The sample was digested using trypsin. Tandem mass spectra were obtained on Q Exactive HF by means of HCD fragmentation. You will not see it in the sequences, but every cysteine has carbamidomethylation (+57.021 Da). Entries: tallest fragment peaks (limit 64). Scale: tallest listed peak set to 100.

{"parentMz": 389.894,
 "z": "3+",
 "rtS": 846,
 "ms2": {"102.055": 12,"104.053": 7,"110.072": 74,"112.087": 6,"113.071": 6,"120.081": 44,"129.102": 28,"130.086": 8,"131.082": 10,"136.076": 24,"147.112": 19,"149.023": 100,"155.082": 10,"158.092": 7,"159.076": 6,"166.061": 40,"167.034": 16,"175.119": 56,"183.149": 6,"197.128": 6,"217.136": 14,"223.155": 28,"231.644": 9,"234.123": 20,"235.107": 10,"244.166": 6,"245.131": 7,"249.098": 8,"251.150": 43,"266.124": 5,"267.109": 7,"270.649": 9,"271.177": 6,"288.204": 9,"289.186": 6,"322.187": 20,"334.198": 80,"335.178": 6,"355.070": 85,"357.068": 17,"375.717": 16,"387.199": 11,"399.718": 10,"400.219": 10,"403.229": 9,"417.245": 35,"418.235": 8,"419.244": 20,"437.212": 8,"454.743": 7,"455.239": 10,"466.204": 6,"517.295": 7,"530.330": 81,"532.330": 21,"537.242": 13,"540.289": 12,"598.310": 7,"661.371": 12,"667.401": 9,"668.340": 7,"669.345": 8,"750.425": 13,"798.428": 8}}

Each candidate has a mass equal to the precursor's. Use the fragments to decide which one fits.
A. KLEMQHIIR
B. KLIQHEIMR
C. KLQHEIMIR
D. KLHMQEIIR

KLQHEIMIR, choice C. Matches among the b and y ions: 2 for A, 2 for B, 7 for C and 3 for D.

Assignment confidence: high
Identified fragments: Imm-H (110.07), y1 (175.12), y4 (532.33), y3 (419.24), y5-H2O^2 (322.19), Imm-E (102.06), y5 (661.37), y6^2+i (400.22), y6^2 (399.72), y7-NH3^2 (455.24), y2 (288.20), y6 (798.43), y7-H2O^2 (454.74), Imm-M (104.05), y1-NH3 (158.09), y2-NH3 (271.18), Imm-R-NH3 (112.09)